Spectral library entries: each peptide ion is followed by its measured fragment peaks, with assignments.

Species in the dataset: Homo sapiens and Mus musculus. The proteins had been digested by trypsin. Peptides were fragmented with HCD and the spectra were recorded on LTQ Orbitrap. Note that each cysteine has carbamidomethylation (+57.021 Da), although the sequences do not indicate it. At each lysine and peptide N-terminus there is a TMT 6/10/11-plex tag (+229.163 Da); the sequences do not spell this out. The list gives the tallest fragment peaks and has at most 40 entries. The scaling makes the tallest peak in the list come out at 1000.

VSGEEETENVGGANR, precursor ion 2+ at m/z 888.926
{158.092, 83} = y1-NH3
{175.118, 264} = y1
{178.348, 236}
{186.152, 59}
{188.159, 86}
{230.170, 1000} = tag ion
{231.097, 51} = ET internal
{255.108, 96}
{272.135, 116} = y2-NH3
{301.243, 293} = a1
{329.238, 221} = b1
{416.270, 108} = b2
{417.219, 53} = y4
{457.214, 69} = y5-NH3
{473.291, 68} = b3
{474.241, 144} = y5
{573.309, 74} = y6
{574.339, 99} = a4
{602.334, 176} = b4
{670.325, 84} = y7-NH3
{687.351, 202} = y7
{703.381, 74} = a5
{731.376, 214} = b5
{832.423, 92} = a6
{860.418, 231} = b6
{917.441, 174} = y9
{943.455, 63} = b7-H2O
{961.466, 92} = b7
{1046.482, 110} = y10
{1090.507, 150} = b8
{1175.525, 96} = y11
{1204.550, 183} = b9
{1361.588, 83} = y13
{1448.619, 240} = y14
{1547.687, 56}
{1601.704, 62}
{1618.723, 128}
{1619.724, 183}
{1621.733, 79}
{1622.732, 136}
Reliability: 99%